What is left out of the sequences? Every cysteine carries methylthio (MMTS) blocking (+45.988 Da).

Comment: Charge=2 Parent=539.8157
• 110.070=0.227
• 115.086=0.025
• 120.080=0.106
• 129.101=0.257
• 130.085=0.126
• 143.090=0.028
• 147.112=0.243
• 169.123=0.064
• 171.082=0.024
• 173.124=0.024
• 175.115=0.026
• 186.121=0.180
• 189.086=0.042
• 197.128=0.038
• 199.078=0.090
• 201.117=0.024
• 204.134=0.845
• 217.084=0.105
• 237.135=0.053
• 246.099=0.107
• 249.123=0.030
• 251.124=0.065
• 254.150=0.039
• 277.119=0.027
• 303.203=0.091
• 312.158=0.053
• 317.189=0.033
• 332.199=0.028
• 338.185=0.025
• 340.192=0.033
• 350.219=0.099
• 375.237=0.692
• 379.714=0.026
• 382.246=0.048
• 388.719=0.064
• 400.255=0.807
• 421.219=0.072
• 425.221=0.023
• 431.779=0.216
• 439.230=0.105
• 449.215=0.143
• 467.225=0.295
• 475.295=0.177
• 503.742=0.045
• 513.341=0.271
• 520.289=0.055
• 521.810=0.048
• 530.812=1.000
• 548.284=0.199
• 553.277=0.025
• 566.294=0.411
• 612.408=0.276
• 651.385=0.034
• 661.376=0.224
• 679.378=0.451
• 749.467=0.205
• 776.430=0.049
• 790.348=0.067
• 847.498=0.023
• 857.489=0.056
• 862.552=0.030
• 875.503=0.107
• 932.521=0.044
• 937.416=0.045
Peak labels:
ion	m/z
parent-H2O++	530.812
y2	204.134
y4	400.255
y7++	375.237
b6	679.378
b5	566.294
b4	467.225
y6	612.408
y5	513.341
y1-H2O	129.101
y1	147.112
imm H	110.070
y8++	431.779
y7	749.467
b5-H2O	548.284
y9++	475.295
b4-H2O	449.215
y1-NH3	130.085
b8	875.503
a4	439.230
b2	217.084
int(LHV)	350.219
y3	303.203
b7++	388.719
b8-H2O	857.489
b3-H2O	312.158
int(HV)	237.135
b7	776.430
y4-H2O	382.246
b9	932.521
a2	189.086
int(PVG)	254.150
int(PV)	197.128
a6	651.385
b6++	340.192
y8	862.552
b7-H2O++	379.714
int(SLH)	338.185
a8	847.498
Possible peptides:
  ESLHVIPVGK: confident
Modified residues: none | Calculated mass: 1077.6182 Da | Error: -1.3 ppm | Share of listed intensity explained: 84% | Backbone bonds with an ion: 9 of 9 | Precursor neutral mass: 1077.617 Da | Specificity: one end was not made by the enzyme | Residues the ladder does not order: none

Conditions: The analysed material came from Heligmosomoides polygyrus bakeri. The sample: material: excretory-secretory products; time: L4 stage (6 days post infection). Digested with trypsin. Instrument: LTQ Orbitrap Elite.